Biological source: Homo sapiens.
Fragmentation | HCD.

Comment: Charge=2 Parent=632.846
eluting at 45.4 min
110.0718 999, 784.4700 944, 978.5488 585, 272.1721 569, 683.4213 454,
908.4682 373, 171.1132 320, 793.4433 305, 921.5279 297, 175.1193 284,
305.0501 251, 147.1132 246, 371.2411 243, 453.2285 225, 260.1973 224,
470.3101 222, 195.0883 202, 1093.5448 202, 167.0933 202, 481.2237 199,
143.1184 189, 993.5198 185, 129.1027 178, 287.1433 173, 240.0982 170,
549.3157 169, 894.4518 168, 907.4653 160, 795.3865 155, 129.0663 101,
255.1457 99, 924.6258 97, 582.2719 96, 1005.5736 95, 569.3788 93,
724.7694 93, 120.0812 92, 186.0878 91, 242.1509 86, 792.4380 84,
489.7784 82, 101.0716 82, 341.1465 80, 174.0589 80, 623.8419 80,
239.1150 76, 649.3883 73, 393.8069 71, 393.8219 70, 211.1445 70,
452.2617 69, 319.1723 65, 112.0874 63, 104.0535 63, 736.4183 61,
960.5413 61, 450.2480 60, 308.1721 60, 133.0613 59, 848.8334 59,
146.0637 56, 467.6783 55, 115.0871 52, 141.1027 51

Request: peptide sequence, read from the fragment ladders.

From precursor m/z 632.846 and charge 2+, the neutral mass comes to 1263.677 Da.

y series, reading in from the C-terminus, initial value water plus a proton (19.018):
y1 175.1193: +156.1015 = R
y2 272.1721: +97.0528 = P
y3 371.2411: +99.0690 = V
y4 470.3101: +99.0690 = V
y5 569.3788: +99.0687 = V
y6 683.4213: +114.0425 = N
y7 784.4700: +101.0487 = T
y8 921.5279: +137.0579 = H
y9 978.5488: +57.0209 = G
Going from the last y ion to the whole peptide (MH+): 286.14 = residues not identified by this step

b series read N-terminus first; origin at a proton (1.007):
b1 174.0589: +173.0516 = M with the terminal +42.01
b2 287.1433: +113.0844 = L/I
b4 481.2237: +194.0804 = tentatively G + H, order unknown
b5 582.2719: +101.0482 = T
b7 795.3865: +213.1146 = tentatively G + R, or N + V, order unknown
b8 894.4518: +99.0653 = V
b9 993.5198: +99.0680 = V
From the end of the b ladder to the whole peptide (MH+, less water): 253.15 = tentatively P + R, order unknown

The matched peptide is (ac)-MIGHTNVVVPR, calculated mass 1263.676 Da. The ladders do not distinguish L from I.

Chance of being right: 99%
Interpreted peaks:
110.0718: H immonium
784.4700: y7
978.5488: y9
272.1721: y2
683.4213: y6
171.1132: internal IG
921.5279: y8
175.1193: y1
371.2411: y3
453.2285: a4
470.3101: y4
195.0883: internal GH
167.0933: internal GH-CO
481.2237: b4
143.1184: internal IG-CO
993.5198: b9
287.1433: b2
894.4518: b8
795.3865: b7
255.1457: y2-NH3
582.2719: b5
569.3788: y5
489.7784: y9(2+)
174.0589: b1
623.8419: precursor-H2O(2+)
239.1150: internal HT
452.2617: y8-H2O(2+)
112.0874: R-NH3 immonium
104.0535: M immonium
960.5413: y9-H2O
308.1721: internal IGH
146.0637: a1